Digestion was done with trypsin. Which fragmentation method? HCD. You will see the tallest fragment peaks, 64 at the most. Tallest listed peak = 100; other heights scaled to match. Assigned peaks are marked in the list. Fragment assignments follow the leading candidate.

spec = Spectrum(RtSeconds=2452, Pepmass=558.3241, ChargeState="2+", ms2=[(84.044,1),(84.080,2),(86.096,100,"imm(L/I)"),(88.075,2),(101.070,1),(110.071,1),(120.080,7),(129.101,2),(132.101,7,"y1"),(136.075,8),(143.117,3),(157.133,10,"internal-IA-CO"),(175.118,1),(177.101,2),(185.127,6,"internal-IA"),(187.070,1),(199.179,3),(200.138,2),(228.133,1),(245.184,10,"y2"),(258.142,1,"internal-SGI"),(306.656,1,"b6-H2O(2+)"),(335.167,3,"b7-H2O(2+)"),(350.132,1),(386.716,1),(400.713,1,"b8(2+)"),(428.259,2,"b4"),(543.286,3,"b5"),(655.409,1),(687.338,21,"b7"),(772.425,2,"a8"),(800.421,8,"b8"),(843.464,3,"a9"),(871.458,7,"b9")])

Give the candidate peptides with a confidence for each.
RTAVDSGIALL (0.99)

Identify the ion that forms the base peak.
The ion at m/z 86.096 is imm(L/I), corresponding to the immonium ion of leucine or isoleucine.

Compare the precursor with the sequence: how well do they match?
Using the theoretical m/z of 558.3246, one obtains an error of -0.9 ppm.